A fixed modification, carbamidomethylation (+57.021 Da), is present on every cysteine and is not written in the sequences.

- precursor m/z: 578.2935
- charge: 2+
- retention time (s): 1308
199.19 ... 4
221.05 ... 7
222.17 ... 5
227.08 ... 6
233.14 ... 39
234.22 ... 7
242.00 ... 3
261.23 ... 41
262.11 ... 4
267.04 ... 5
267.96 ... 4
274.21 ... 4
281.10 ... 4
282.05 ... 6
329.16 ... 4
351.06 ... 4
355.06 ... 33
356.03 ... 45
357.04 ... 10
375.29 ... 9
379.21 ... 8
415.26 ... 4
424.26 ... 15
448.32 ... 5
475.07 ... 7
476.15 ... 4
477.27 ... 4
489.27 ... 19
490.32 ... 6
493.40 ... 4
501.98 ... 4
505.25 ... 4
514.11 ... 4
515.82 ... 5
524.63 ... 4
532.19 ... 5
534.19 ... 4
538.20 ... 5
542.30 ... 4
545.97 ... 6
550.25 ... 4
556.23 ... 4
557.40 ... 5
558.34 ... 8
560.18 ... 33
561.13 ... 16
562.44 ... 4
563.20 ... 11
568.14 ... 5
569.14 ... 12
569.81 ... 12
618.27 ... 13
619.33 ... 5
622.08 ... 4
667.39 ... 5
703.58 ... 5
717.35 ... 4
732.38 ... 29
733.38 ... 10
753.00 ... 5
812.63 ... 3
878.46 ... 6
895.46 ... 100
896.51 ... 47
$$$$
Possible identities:
1. FLYNENTVR, 99%
Modifications: none; Error: +0.4 ppm; Explained intensity: 51%; Backbone bonds with an ion: 6 of 8; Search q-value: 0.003; Protein match: Isoleucine--tRNA ligase, cytoplasmic (IARS1, P41252); Precursor neutral mass: 1154.572 Da; Cleavage: one end was not made by the enzyme; Stretches of unproven order: F1-L2, V8-R9
Labelled peaks: y2 (274.21); y3 (375.29); y4 (489.27); y5 (618.27); y6 (732.38); y7 (895.46); b2 (261.23); b3 (424.26); b4 (538.20); b5 (667.39); y7-NH3 (878.46); a2 (233.14); p-H2O²⁺ (569.14); y4 M+1 (490.32); y5 M+1 (619.33); y6 M+1 (733.38); y7 M+1 (896.51)

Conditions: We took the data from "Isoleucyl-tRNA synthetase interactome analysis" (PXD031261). The sample comes from Homo sapiens. Anti-Flag M2 affinity purification from transiently transfected HEK293T lysates, Flag peptide elution, SDS-PAGE, in-gel trypsin digestion; EASY-nLC 1200 with PepMap C18 column coupled to Orbitrap Fusion Lumos; SEQUEST search. Sample details: strain: HEK293T; material: cells; extract: anti-Flag affinity purification eluate, in-gel tryptic digest. Cleaved with trypsin. Tandem mass spectra were obtained on Orbitrap Fusion Lumos by means of CID fragmentation. Fragments were measured at unit resolution, so match them within 0.5 m/z.